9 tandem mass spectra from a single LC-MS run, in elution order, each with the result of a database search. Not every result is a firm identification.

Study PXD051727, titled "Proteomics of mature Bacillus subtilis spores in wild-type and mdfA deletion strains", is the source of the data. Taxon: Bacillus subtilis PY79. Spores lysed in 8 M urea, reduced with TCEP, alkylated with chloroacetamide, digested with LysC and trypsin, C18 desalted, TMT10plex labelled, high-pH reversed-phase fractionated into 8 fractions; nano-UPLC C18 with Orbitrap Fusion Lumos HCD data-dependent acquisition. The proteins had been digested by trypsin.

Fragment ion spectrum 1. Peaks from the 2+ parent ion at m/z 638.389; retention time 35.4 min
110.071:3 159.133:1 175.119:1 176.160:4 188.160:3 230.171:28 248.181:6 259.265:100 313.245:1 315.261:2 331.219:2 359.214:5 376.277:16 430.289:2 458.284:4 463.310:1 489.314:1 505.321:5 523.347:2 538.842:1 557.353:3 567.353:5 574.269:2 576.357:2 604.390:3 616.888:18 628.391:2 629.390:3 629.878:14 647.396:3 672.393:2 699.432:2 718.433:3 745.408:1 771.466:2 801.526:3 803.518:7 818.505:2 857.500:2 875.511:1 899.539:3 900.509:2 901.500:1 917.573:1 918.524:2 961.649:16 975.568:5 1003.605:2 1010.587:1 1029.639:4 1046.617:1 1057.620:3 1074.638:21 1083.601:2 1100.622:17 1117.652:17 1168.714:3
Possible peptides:
#1 (+229.16)-EVVAAAEK(+229.16) selected as M+1 (90%)
Theoretical neutral mass: 1273.7647 Da; Share of listed intensity explained: 22%; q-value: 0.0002; Order taken from the database: none
Interpreted peaks: tag ion 230.171 | a1 331.219 | b1 359.214 | y1 376.277 | a2 430.289 | b2 458.284 | y2 505.321 | b3 557.353 | y3 576.357 | b4 628.391 | y4-18 629.390 | y4 647.396 | b5 699.432 | y5 718.433 | y7-17 899.539

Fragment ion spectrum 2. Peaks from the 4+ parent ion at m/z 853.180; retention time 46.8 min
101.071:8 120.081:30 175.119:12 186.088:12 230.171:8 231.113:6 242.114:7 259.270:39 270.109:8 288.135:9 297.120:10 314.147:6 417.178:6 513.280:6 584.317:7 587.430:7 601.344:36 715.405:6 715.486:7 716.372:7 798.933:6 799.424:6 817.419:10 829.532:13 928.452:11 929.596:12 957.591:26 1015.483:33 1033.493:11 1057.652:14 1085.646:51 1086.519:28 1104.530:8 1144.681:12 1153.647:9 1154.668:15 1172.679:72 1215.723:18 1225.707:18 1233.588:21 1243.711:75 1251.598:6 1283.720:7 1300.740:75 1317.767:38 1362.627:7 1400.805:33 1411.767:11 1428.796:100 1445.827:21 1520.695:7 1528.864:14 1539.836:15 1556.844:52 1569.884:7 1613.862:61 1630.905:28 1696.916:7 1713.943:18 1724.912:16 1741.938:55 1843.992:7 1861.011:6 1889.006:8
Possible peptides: not identified

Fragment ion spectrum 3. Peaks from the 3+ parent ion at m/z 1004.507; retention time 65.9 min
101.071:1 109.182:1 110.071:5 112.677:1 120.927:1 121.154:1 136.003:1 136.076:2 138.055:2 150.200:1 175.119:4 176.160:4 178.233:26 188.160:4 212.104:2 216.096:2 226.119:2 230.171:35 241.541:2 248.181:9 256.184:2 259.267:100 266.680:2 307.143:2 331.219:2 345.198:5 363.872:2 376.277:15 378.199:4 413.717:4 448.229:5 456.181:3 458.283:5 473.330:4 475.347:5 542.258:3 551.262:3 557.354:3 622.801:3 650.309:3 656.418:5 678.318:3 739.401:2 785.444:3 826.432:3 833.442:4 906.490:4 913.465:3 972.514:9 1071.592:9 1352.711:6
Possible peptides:
#1 (+229.16)-TSEHAASMGGSQIFLEPGEEM(+15.99)TVK(+229.16) selected as M+1 (70%)
#2 (+229.16)-TSEHAASM(+15.99)GGSQIFLEPGEEMTVK(+229.16) selected as M+1 (10%)
Interpreted peaks, taking the likeliest candidate: Q immonium 101.071 | H immonium 110.071 | tag ion 230.171 | b1 331.219 | y1 376.277 | b5(2+) 378.199 | b6(2+) 413.717 | b7-18(2+) 448.229 | y2 475.347 | b9-18(2+) 542.258 | b9(2+) 551.262 | b12-18(2+) 678.318 | b6 826.432 | b7 913.465 | y8-64 1071.592

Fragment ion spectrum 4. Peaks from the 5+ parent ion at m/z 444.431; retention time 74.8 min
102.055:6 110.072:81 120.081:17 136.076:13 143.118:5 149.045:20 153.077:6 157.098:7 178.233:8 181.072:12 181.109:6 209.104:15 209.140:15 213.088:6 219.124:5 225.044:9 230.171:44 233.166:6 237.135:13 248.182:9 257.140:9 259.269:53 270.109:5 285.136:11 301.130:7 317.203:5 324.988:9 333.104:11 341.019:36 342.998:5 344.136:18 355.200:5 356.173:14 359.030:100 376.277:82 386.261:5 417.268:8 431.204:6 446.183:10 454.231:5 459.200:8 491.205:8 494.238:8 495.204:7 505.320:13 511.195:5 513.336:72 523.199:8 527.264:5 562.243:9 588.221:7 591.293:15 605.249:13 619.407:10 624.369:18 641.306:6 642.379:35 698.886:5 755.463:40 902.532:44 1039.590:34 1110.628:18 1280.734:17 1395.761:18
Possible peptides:
#1 NEM(+15.99)VHVPDGIAHFLEHK(+229.16) (98%)
Theoretical neutral mass: 2217.1204 Da; Share of listed intensity explained: 57%; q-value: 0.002; Order taken from the database: N1-P7, G9-I10
Interpreted peaks: E immonium 102.055 | H immonium 110.072 | F immonium 120.081 | internal AH-28 181.109 | internal AH 209.104 | internal VH-28 209.140 | internal PD 213.088 | tag ion 230.171 | internal VH 237.135 | internal HF-28 257.140 | internal PDG 270.109 | internal HF 285.136 | internal AHF 356.173 | y1 376.277 | internal PDGIA 454.231 | y2 513.336 | internal HFLE 527.264 | internal PDGIAH 591.293 | y3-18 624.369 | y3 642.379 | y4 755.463 | y5 902.532 | y6 1039.590 | y7 1110.628 | y9 1280.734 | y10 1395.761

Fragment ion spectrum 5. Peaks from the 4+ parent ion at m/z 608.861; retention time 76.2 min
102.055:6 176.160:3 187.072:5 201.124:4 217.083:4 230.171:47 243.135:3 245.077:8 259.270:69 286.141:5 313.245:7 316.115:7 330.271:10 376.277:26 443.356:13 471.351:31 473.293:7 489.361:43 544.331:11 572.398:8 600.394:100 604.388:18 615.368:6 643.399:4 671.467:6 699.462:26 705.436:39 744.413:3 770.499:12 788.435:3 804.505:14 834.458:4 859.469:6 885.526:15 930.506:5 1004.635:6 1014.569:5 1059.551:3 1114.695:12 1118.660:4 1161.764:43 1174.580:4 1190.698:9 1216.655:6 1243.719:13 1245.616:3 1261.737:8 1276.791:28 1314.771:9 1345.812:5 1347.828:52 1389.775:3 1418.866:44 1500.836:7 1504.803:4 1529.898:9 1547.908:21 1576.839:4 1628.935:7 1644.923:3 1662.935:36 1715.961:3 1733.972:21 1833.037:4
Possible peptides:
#1 K(+229.16)LEVADEAADK(+229.16)VTDLK(+229.16) (75%)
#2 (+229.16)-KLEVADEAADK(+229.16)VTDLK(+229.16) (20%)
Interpreted peaks, taking the likeliest candidate: E immonium 102.055 | internal AD 187.072 | internal VT 201.124 | internal TD 217.083 | tag ion 230.171 | internal LE 243.135 | internal DE 245.077 | internal VAD 286.141 | internal ADE 316.115 | a1 330.271 | y1 376.277 | a2 443.356 | b2 471.351 | internal DK(+229.16) 473.293 | y2 489.361 | internal ADK(+229.16) 544.331 | a3 572.398 | b3 600.394 | y3 604.388 | internal AADK(+229.16) 615.368 | internal ADK(+229.16)V 643.399 | a4 671.467 | b4 699.462 | y4 705.436 | b5 770.499 | y5 804.505 | b6 885.526 | b7 1014.569 | y6 1161.764 | y7 1276.791 | y8 1347.828 | y9 1418.866 | y10-18 1529.898 | y10 1547.908 | b11 1628.935 | y11-18 1644.923 | y11 1662.935 | y12-18 1715.961 | y12 1733.972 | y13 1833.037

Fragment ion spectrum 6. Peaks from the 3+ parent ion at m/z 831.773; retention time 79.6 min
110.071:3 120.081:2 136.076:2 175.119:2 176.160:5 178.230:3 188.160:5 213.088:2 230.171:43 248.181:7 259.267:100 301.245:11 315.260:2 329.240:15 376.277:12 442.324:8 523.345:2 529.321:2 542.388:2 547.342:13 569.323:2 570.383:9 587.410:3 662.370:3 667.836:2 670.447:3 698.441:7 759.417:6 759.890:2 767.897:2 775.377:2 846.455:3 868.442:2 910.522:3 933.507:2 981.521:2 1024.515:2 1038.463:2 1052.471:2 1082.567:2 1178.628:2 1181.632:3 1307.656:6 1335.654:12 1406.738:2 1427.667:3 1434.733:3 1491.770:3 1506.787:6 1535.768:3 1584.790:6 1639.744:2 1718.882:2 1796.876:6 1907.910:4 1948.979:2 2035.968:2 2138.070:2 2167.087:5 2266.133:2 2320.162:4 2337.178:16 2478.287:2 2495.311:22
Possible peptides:
#1 (+229.16)-VLQQPNC(+57.02)LEVTISPNGNK(+229.16) with an aluminium ion in place of three protons (+23.958 Da) (unlocalised) (90%)
Interpreted peaks: tag ion 230.171 | a1 301.245 | b1 329.240 | y1 376.277 | b2 442.324 | a3 542.388 | y3 547.342 | b3 570.383 | a4 670.447 | b4 698.441 | a9 1307.656 | b9 1335.654 | y11-18 1406.738 | b10 1434.733 | b11 1535.768 | y12 1584.790

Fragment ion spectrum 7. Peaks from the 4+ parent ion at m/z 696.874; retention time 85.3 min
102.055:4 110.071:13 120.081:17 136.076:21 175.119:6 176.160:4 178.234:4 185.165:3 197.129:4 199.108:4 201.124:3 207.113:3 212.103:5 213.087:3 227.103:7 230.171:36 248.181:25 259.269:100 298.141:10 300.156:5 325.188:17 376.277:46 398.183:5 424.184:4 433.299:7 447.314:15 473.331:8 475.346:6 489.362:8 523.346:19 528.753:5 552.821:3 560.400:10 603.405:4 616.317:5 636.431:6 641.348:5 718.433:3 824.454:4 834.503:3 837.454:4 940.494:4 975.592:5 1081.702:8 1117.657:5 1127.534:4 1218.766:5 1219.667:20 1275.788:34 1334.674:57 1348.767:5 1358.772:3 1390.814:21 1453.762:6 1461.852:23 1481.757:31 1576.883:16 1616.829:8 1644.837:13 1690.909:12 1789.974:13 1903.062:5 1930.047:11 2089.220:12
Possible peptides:
#1 (+229.16)-K(+229.16)TGTEEDDFYLQDM(+15.99)IFK(+229.16) selected as M+1 (90%)
Theoretical neutral mass: 2782.4344 Da; Share of listed intensity explained: 30%; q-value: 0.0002; Order taken from the database: K1-E5, D8-F9, L11-M14
Interpreted peaks: E immonium 102.055 | F immonium 120.081 | Y immonium 136.076 | tag ion 230.171 | y1 376.277 | y2 523.346 | b6(2+) 552.821 | y3 636.431 | b5 975.592 | b7 1219.667 | a9 1453.762 | b9 1481.757 | a10 1616.829 | b10 1644.837

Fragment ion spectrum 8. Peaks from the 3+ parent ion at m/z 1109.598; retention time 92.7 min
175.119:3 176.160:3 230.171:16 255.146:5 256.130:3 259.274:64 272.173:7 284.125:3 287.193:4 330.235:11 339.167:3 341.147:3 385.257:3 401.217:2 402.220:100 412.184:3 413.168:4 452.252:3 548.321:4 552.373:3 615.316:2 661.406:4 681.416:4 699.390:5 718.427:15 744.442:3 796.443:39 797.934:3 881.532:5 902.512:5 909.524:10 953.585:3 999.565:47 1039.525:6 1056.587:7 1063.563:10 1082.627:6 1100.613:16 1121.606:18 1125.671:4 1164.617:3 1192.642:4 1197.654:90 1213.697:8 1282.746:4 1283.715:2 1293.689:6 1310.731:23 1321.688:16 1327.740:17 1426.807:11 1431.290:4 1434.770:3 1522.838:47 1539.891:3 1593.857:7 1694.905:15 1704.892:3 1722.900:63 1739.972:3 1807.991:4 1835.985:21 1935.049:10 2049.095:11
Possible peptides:
#1 (+229.16)-GDPPK(+229.16)EDLPDAEIVNLTPGTM(+15.99)LYLPR selected as M+1 (95%)
Theoretical neutral mass: 3324.7681 Da; Share of listed intensity explained: 72%; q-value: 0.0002; Order taken from the database: P3-K5, P9-A11, P18-M21
Interpreted peaks: y1 175.119 | tag ion 230.171 | y2-17 255.146 | internal TPG 256.130 | y2 272.173 | internal PDA 284.125 | b1 287.193 | y3 385.257 | b2 402.220 | internal PDAE 413.168 | y4 548.321 | internal PPK(+229.16) 552.373 | y5 661.406 | internal PPK(+229.16)E 681.416 | internal PK(+229.16)ED 699.390 | y6-64 744.442 | internal PPK(+229.16)ED 796.443 | y8-64 902.512 | internal PPK(+229.16)EDL 909.524 | b5 953.585 | y9-64 999.565 | y9 1063.563 | b6 1082.627 | y10-64 1100.613 | y10 1164.617 | b7 1197.654 | y11-64 1213.697 | a8 1282.746 | b8 1310.731 | y12-64 1327.740 | y13-64 1426.807 | y14-64 1539.891 | b11 1593.857 | a12 1694.905 | b12-18 1704.892 | b12 1722.900 | y16-64 1739.972 | a13 1807.991 | b13 1835.985 | b14 1935.049 | b15 2049.095

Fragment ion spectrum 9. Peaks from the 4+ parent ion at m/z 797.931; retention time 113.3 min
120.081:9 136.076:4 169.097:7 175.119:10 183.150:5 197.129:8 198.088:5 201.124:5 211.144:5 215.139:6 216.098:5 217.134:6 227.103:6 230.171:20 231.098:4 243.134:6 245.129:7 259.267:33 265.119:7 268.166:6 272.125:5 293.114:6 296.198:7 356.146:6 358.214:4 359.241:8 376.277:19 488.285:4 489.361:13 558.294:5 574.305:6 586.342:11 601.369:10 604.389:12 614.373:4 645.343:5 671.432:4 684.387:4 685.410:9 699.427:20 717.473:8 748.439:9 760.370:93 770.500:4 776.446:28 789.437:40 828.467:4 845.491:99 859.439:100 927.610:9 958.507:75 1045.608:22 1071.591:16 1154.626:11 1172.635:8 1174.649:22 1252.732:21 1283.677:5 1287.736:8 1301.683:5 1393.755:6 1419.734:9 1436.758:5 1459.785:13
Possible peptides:
#1 (+229.16)-ETNADVVITEIGGTVGDIESLPFLEAIR selected as M+1 (99%)
Theoretical neutral mass: 3186.6863 Da; Share of listed intensity explained: 67%; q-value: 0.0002; Order taken from the database: E1-N3, I11-V15, G16-D17, S20-L21, A26-I27
Interpreted peaks: F immonium 120.081 | y1 175.119 | internal LP-28 183.150 | internal IT-18 197.129 | internal TN-18 198.088 | internal TV 201.124 | internal LP 211.144 | internal IT 215.139 | internal TN 216.098 | internal PF-28 217.134 | tag ion 230.171 | internal TE 231.098 | internal EI 243.134 | internal PF 245.129 | internal VGD 272.125 | internal LPF 358.214 | y3 359.241 | y4 488.285 | internal PFLEA 558.294 | b3 574.305 | y5 601.369 | b4 645.343 | y6 748.439 | b5 760.370 | y7-17 828.467 | y7 845.491 | b6 859.439 | b7 958.507 | y9 1045.608 | b8 1071.591 | b9-18 1154.626 | b9 1172.635 | y10 1174.649 | b10-18 1283.677 | y11 1287.736 | b10 1301.683 | y13 1459.785